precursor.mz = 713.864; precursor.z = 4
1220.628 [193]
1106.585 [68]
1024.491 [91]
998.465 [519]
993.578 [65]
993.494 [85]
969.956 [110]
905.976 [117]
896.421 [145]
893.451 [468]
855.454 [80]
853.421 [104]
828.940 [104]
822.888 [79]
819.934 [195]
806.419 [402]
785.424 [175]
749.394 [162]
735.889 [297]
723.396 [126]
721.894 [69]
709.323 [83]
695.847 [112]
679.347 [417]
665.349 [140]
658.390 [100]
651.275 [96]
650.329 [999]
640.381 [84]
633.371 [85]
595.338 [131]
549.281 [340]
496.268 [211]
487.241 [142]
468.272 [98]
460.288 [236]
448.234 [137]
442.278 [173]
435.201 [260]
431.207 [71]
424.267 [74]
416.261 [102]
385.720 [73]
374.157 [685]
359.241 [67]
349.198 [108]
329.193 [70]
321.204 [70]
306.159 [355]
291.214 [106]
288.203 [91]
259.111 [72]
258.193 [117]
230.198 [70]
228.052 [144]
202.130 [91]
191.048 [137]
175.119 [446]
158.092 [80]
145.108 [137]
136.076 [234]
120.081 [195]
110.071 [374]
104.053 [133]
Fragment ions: 175.119 y(1); 288.203 y(2); 448.234 y(3); 549.281 y(4); 650.329 y(5); 749.394 y(6); 806.419 y(7); 893.451 y(8); 1024.491 y(9); 258.193 b(1); 359.241 b(2); 460.288 b(3); 658.390 b(5); 993.494 b(8); 1106.585 b(9); 1220.628 b(10); 679.347 b(11)^2+; 735.889 b(12)^2+; 785.424 b(13)^2+; 828.940 b(14)^2+; 158.092 y(1)-NH3; 431.207 y(3)-NH3; 442.278 b(3)-H2O; 640.381 b(5)-H2O; 819.934 b(14)-H2O^2+; 855.454 b(15)-H2O^2+; 905.976 b(16)-H2O^2+; 230.198 a(1); 104.053 Imm-M; 110.071 Imm-H; 136.076 Imm-Y; 145.108 tag ion
Peptide candidates: {"(itraq4)-LTTPTYGDLNHLVSATMSGVTTC(cam)LR": "99%"}
Intensity explained: 58%; Cleavages seen: 20 of 24; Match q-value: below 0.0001; Precursor neutral mass: 2851.427 Da; Residues whose order the peaks leave open: P4-T5, Y6-D8, A15-T16

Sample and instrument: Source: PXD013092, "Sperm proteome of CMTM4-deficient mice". Source species: Mus musculus. The sample: material: sperm; itraq mix: Cmtm4 knockout and wild type. Digestion was done with trypsin. The spectra were recorded on Q Exactive.